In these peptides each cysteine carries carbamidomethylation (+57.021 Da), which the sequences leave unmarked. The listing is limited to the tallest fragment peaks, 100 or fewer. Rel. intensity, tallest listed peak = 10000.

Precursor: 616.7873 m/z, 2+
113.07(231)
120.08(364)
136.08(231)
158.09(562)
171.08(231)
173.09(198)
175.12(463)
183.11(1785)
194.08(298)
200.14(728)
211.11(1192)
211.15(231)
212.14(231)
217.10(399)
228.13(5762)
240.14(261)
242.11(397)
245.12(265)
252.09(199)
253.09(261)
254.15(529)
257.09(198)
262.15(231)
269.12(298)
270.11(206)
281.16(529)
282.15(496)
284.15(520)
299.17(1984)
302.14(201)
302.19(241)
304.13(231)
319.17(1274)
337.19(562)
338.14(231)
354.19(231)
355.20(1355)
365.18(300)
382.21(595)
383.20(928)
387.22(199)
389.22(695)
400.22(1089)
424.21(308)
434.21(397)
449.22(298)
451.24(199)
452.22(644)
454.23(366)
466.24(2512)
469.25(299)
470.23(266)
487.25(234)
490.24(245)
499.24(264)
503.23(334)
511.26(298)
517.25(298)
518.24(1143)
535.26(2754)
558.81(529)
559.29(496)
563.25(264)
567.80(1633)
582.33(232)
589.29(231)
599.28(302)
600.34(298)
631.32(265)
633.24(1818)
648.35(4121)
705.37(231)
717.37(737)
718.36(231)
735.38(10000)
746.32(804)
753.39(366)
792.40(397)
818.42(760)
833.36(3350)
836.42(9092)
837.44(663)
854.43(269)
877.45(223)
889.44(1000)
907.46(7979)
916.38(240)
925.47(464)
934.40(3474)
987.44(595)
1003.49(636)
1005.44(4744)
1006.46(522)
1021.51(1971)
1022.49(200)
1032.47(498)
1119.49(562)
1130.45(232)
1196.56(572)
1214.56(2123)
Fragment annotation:
| m/z | ion |
|---|---|
| 120.08 | imm. F |
| 158.09 | y1-NH3 |
| 173.09 | AT internal |
| 175.12 | y1 |
| 200.14 | a2 |
| 211.11 | b2-NH3 |
| 228.13 | b2 |
| 245.12 | y2-NH3 |
| 262.15 | y2 |
| 281.16 | b3-H2O |
| 282.15 | b3-NH3 |
| 299.17 | b3 |
| 319.17 | y3 |
| 382.21 | b4-H2O |
| 383.20 | b4-NH3 |
| 400.22 | b4 |
| 449.22 | y4-NH3 |
| 454.23 | y9-H3PO4++ |
| 466.24 | y4 |
| 469.25 | b5-H2O |
| 487.25 | b5 |
| 503.23 | y9++ |
| 511.26 | y10-H3PO4++ |
| 535.26 | y5-H3PO4 |
| 567.80 | precursor-H3PO4++ |
| 582.33 | b6-H2O |
| 600.34 | b6 |
| 633.24 | y5 |
| 648.35 | y6-H3PO4 |
| 735.38 | y7-H3PO4 |
| 746.32 | y6 |
| 833.36 | y7 |
| 836.42 | y8-H3PO4 |
| 907.46 | y9-H3PO4 |
| 916.38 | y8-H2O |
| 934.40 | y8 |
| 987.44 | y9-H2O |
| 1005.44 | y9 |
| 1021.51 | y10-H3PO4 |
| 1119.49 | y10 |
Hits:
* LNATSLS[Phospho]FGSR [secure]
PTMs: phosphorylation on S7
Calculated mass: 1231.5598 Da
Precursor error: +0.2 ppm
Explained intensity: 74%
Backbone bonds with an ion: 10 of 10
Precursor neutral mass: 1231.560 Da
Residues whose order the peaks leave open: none

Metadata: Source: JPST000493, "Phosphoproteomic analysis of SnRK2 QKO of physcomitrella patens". Sample details: organism: Physcomitrella patens. The peptides result from digestion with trypsin. Mass spectrometer: TripleTOF 5600.